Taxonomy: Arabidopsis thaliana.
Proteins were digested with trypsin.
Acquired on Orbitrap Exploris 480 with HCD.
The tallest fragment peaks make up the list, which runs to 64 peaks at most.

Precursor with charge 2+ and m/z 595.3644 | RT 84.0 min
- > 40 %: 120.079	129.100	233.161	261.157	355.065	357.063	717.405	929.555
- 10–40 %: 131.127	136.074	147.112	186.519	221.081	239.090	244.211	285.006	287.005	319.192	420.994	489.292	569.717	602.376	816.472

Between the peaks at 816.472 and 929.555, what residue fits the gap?
For a gap of 113.083, the match is leucine or isoleucine (L/I), with residue mass 113.084.

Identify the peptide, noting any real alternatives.
LFLVDLGLATK [almost certain]

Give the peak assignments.
147.11 [y1] | 319.19 [y3] | 489.29 [y5] | 602.38 [y6] | 717.41 [y7] | 816.47 [y8] | 929.56 [y9] | 261.16 [b2] | 129.10 [y1-H2O] | 233.16 [a2] | 120.08 [imm F]

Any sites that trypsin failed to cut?
No, none.

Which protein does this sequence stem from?
non-specific serine/threonine protein kinase (AT9943_LOCUS10940, A0A7G2EPX0), residues 458 to 468 (other genes whose proteins hold it: 1).

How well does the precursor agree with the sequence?
The theoretical m/z is 595.3632, which gives an error of +2.0 ppm.